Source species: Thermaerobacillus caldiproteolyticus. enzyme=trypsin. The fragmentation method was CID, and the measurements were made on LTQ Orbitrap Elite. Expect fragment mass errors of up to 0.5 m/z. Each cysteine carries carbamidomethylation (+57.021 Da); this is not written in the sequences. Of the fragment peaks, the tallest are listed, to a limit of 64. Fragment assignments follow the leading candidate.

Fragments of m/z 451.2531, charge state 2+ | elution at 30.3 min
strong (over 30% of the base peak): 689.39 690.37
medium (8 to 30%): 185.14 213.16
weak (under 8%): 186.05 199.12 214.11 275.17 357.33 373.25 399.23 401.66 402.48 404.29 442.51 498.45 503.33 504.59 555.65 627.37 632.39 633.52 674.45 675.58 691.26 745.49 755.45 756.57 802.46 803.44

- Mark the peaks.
  275.17 = y2, 404.29 = y3, 503.33 = y4, 632.39 = y5, 689.39 = y6, 802.46 = y7, 401.66 = y7(2+), 213.16 = b2, 399.23 = b4, 627.37 = b6, 755.45 = b7, 185.14 = a2, 442.51 = precursor-H2O(2+), 633.52 = y5 isotope, 690.37 = y6 isotope, 756.57 = b7 isotope, 803.44 = y7 isotope

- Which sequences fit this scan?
  #1 VLGEVEQK - secure

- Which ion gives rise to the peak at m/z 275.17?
  You are looking at y2 at m/z 275.17, which corresponds to the last 2 residues (QK), charge 1+.

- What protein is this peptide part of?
  AbrB family transcriptional regulator (Stage V sporulation protein T) (HNR31_003528, A0A7V9Z9T9), residues 156 to 163.

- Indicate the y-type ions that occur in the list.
  y2, y3, y4, y5, y6 and y7.

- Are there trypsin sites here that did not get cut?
  None present.